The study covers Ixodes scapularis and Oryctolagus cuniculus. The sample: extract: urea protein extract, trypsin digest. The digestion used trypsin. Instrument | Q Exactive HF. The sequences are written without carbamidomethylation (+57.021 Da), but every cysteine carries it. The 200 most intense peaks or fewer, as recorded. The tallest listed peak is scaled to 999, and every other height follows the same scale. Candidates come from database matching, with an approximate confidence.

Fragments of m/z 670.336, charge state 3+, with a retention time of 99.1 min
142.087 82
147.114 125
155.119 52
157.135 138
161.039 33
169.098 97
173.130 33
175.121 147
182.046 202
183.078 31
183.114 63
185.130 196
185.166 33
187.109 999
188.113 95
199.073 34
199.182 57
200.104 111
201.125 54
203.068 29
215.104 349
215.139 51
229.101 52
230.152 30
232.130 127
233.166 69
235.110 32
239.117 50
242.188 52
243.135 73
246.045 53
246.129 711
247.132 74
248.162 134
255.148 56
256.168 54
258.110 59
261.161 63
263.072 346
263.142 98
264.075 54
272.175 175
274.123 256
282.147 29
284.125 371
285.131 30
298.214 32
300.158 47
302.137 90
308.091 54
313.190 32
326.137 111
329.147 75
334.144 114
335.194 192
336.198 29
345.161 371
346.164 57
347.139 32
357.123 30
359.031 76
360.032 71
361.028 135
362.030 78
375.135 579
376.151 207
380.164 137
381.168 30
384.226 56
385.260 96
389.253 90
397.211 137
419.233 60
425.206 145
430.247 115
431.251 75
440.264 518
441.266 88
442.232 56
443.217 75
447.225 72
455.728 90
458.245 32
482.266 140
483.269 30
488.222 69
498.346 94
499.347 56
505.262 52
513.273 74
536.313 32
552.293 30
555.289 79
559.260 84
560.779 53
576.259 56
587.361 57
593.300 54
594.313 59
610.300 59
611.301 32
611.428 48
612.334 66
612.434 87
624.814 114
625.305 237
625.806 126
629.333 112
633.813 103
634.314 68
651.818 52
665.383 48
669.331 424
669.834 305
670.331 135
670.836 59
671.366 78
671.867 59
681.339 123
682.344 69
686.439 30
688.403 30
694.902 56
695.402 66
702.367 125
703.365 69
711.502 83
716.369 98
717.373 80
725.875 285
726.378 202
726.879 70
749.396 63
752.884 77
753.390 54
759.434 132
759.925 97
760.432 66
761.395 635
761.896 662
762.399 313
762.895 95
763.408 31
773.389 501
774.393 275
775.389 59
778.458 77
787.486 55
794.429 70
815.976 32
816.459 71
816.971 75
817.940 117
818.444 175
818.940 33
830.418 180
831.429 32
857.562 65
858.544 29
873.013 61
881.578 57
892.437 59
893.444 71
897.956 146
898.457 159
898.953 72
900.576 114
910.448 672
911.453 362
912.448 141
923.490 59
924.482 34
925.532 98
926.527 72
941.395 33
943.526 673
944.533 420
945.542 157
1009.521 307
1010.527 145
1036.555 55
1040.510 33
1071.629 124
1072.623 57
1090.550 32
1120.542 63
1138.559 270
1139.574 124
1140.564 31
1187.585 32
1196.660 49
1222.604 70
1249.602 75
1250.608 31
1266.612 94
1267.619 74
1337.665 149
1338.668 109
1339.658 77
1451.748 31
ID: DVCIALAQEVHGSFFSTK
Probability: 0.99
Chemical formula: C89H137N23O28S | Calculated monoisotopic mass: 2007.9724 Da | Cleavages seen: 16 of 17 | Order not fixed by the main ion series: D1-V2
Annotation: 147.114 [y1], 157.135 [internal IA-CO], 185.130 [internal IA], 187.109 [a2], 188.113 [a2 isotope], 200.104 [internal AQ], 215.104 [b2], 230.152 [y2-H2O], 235.110 [internal SF], 246.129 [internal CI-CO], 247.132 [internal CI-CO isotope], 248.162 [y2], 256.168 [internal ALA], 258.110 [internal QE], 274.123 [internal CI], 298.214 [internal IAL], 313.190 [internal LAQ], 329.147 [internal AQE], 335.194 [y3], 336.198 [y3 isotope], 345.161 [internal CIA], 346.164 [internal CIA isotope], 347.139 [a3], 357.123 [b3-H2O], 375.135 [b3], 384.226 [internal ALAQ], 442.232 [internal LAQE], 455.728 [y8++], 458.245 [internal CIAL], 482.266 [y4], 483.269 [y4 isotope], 488.222 [b4], 505.262 [y9++], 559.260 [b5], 560.779 [y10-H2O++], 610.300 [b11-NH3++], 624.814 [y11-H2O++], 625.305 [y11-NH3++], 625.806 [y11-NH3++ isotope], 629.333 [y5], 633.813 [y11++], 634.314 [y11++ isotope], 716.369 [y6], 717.373 [y6 isotope], 725.875 [y13++], 726.378 [y13++ isotope], 726.879 [y13++ 2nd isotope], 752.884 [y14-NH3++], 753.390 [y14-NH3++ isotope], 761.395 [y14++], 761.896 [y14++ isotope], 762.399 [y14++ 2nd isotope], 762.895 [y14++ 3rd isotope], 773.389 [y7], 774.393 [y7 isotope], 775.389 [y7 2nd isotope], 817.940 [y15++], 818.444 [y15++ isotope], 818.940 [y15++ 2nd isotope], 892.437 [y8-H2O], 897.956 [y16++], 898.457 [y16++ isotope], 898.953 [y16++ 2nd isotope], 910.448 [y8], 911.453 [y8 isotope], 912.448 [y8 2nd isotope], 1009.521 [y9], 1010.527 [y9 isotope], 1120.542 [y10-H2O], 1138.559 [y10], 1249.602 [y11-NH3], 1250.608 [y11-NH3 isotope], 1266.612 [y11], 1267.619 [y11 isotope], 1337.665 [y12], 1338.668 [y12 isotope]